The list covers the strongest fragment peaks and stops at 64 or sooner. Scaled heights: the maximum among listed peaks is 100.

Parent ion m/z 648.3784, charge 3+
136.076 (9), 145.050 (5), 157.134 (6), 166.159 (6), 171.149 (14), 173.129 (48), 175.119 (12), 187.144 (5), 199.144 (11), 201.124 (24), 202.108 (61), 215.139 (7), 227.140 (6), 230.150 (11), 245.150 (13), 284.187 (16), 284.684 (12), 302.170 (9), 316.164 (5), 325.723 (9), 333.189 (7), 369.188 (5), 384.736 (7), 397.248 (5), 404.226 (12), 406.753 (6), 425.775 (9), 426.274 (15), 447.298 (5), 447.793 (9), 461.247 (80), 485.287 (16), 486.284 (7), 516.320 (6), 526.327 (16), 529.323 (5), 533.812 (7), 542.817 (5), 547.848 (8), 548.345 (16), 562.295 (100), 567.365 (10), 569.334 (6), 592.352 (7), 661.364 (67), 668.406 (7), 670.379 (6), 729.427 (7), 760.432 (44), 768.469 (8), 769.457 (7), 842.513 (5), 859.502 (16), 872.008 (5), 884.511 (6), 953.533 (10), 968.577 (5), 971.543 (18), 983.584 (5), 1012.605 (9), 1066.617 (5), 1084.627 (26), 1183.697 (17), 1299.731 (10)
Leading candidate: SITLTKPETIVVVTGATGR
Confidence: 99%
Theoretical neutral mass: 1942.1099 Da; Error: +1.8 ppm; Intensity explained: 62%; Protein: NAD(P)-binding domain-containing protein (Esi_0120_0054, D7FIH3); Order taken from the database: S1-I2, L4-K6, P7-T9, T17-G18
Interpreted peaks:
562.295: y_6
461.247: y_5
661.364: y_7
173.129: a_2
760.432: y_8
1084.627: b_10
201.124: b_2
971.543: b_9
1183.697: b_11
859.502: y_9
171.149: internal VV-CO
404.226: y_4
175.119: y_1
230.150: internal TK
199.144: internal VV
953.533: b_9-H2O
1299.731: y_13
302.170: b_3
533.812: b_10-H2O²⁺
333.189: y_3
215.139: internal IT
592.352: b_11²⁺
1066.617: b_10-H2O
397.248: b_4-H2O
187.144: internal IT-CO
542.817: b_10²⁺
872.008: y_17²⁺
316.164: y_3-NH3

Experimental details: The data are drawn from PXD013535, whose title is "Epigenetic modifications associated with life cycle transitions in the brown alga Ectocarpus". Species sampled: Ectocarpus siliculosus. Recorded for this sample: strain: Ec32; material: histones from isolated nuclei; extract: acid-extracted histones, SDS-PAGE gel band, protease digest. Digest: trypsin. Fragment spectra were generated by HCD and measured on Q Exactive HF-X.